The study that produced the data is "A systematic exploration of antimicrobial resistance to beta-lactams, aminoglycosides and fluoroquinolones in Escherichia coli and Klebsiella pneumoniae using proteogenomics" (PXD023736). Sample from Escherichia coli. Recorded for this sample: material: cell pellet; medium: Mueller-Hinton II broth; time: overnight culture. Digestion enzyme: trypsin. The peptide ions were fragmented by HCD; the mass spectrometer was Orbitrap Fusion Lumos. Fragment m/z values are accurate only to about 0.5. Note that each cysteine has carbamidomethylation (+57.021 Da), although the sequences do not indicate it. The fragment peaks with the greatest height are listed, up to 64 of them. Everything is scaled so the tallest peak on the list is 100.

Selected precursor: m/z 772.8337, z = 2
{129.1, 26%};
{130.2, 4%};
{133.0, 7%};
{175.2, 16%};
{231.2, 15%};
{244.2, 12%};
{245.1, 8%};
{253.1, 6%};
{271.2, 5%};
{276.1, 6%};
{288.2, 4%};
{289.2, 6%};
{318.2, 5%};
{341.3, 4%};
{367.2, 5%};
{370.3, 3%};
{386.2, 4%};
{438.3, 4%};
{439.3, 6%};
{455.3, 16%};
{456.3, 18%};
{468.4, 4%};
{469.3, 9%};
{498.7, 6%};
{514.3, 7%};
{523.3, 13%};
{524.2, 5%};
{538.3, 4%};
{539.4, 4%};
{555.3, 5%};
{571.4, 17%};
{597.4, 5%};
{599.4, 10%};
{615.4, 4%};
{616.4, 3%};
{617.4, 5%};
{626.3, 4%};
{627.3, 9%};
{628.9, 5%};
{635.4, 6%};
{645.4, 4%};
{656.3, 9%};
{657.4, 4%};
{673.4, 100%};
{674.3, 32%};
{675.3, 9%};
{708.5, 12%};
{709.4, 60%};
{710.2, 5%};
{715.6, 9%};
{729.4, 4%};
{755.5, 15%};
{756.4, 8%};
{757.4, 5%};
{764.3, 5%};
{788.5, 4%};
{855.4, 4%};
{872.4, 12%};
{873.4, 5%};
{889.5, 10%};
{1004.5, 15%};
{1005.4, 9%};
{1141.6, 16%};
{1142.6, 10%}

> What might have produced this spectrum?
DCKHDTDPGCAIR (confident)

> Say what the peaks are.
- 175.2: y1
- 271.2: y2-NH3
- 276.1: b2
- 288.2: y2
- 341.3: y3-H2O
- 386.2: b3-H2O
- 523.3: b4-H2O
- 571.4: y10++
- 635.4: y11++
- 656.3: b5
- 657.4: b5 13C
- 673.4: y6
- 674.3: y6 13C
- 715.6: y12++
- 729.4: a6
- 757.4: b6
- 788.5: y7
- 855.4: b7-NH3
- 872.4: b7
- 873.4: b7 13C
- 889.5: y8
- 1004.5: y9
- 1005.4: y9 13C
- 1141.6: y10
- 1142.6: y10 13C

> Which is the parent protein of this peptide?
Small ribosomal subunit biogenesis GTPase RsgA (rsgA, Q8XDP1), residues 301 to 313.